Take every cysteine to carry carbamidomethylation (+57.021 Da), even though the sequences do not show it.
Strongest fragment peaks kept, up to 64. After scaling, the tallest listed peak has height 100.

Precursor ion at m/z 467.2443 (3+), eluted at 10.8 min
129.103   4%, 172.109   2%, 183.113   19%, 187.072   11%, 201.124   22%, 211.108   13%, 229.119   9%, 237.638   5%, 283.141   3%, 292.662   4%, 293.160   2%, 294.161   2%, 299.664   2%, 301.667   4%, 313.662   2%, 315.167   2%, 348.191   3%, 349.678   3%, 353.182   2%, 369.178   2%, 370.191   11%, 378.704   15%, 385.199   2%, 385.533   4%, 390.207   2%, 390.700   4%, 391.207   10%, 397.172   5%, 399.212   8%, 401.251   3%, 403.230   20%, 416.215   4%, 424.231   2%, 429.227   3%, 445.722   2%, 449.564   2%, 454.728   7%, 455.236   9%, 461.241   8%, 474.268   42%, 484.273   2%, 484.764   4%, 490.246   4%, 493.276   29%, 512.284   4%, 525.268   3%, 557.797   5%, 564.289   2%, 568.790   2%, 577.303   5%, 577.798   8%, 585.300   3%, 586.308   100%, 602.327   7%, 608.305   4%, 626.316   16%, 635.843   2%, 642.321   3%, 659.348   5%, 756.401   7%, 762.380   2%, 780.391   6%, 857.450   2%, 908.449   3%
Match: EVGEKTPGQAGQAK (high, 99%)
Mods: none
Chemical formula: C58H98N18O22
Intensity explained: 83%
Labelled peaks: [(129.103, "y1-H2O+"), (187.072, "int(GE)"), (201.124, "a2+"), (211.108, "b2-H2O+"), (229.119, "b2+"), (237.638, "y5++"), (283.141, "int(PGQ)"), (301.667, "y6++"), (313.662, "b6-H2O++"), (315.167, "int(GEK)"), (370.191, "y8-NH3++"), (378.704, "y8++"), (390.700, "b8-H2O++"), (391.207, "y12+++"), (397.172, "b4-H2O+"), (403.230, "y4+"), (416.215, "int(GEKT)"), (424.231, "y13+++"), (429.227, "y9++"), (454.728, "b9-H2O++"), (461.241, "prec-H2O+++"), (474.268, "y5+"), (484.273, "y10-H2O++"), (484.764, "y10-NH3++"), (490.246, "b10-H2O++"), (493.276, "y10++"), (525.268, "b5-H2O+"), (557.797, "y11++"), (577.303, "y12-H2O++"), (577.798, "y12-NH3++"), (585.300, "y6-NH3+"), (586.308, "y12++"), (602.327, "y6+"), (626.316, "b6-H2O+"), (635.843, "y13++"), (642.321, "y7-NH3+"), (659.348, "y7+"), (756.401, "y8+"), (780.391, "b8-H2O+"), (857.450, "y9+"), (908.449, "b9-H2O+")]

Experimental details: Experimental condition: run type: standard. Frag. method: HCD. These are synthetic peptides, not a digest.